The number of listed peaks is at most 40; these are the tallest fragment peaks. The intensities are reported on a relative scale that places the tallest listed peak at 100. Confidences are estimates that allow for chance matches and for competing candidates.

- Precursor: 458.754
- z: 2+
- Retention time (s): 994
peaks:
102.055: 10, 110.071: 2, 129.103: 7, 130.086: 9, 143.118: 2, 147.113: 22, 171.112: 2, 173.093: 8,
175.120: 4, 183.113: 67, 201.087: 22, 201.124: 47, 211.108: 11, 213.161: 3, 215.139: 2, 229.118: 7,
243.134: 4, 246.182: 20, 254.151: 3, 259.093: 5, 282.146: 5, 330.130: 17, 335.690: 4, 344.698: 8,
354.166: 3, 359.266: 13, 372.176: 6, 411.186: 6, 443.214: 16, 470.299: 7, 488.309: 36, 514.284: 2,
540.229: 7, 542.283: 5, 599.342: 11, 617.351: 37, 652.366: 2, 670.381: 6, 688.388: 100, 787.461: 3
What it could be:
- EVAEELVK (very high, 99%)
Modifications: none
Elemental formula: C40H69N9O15
Matched intensity: 84%
Backbone bonds with an ion: 7 of 7
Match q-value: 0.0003
Protein: ATP/GTP-binding site motif A (P-loop):PUA domain:Queuine/other tRNA-ribosyltransferase:Uncharacterized domain 2 (MMP1595, Q6LWV9)
Taxon: Methanococcus maripaludis
Order taken from the database: none
Assignments: a1 = 102.055, y1-H2O = 129.103, y1-NH3 = 130.086, int(VA-CO) = 143.118, y1 = 147.113, int(VA) = 171.112, int(AE-CO) = 173.093, int(AE) = 201.087, a2 = 201.124, b2-H2O = 211.108, int(LV) = 213.161, int(EL-CO) = 215.139, b2 = 229.118, int(EL) = 243.134, y2 = 246.182, int(EE) = 259.093, b3-H2O = 282.146, int(AEE) = 330.130, y6-H2O++ = 335.690, y6++ = 344.698, int(EEL-H2O) = 354.166, y3 = 359.266, int(EEL) = 372.176, b4-H2O = 411.186, int(AEEL) = 443.214, y4-H2O = 470.299, y4 = 488.309, b5-H2O = 540.229, y5-H2O = 599.342, y5 = 617.351, y6-H2O = 670.381, y6 = 688.388, y7 = 787.461

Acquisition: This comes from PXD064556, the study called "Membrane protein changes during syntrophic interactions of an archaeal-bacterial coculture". Species listed for the study: Nitratidesulfovibrio vulgaris str. Hildenborough and Methanococcus maripaludis S2. Enzymatic digestion was performed using trypsin. Spectra were recorded on Orbitrap Exploris 480 using HCD fragmentation.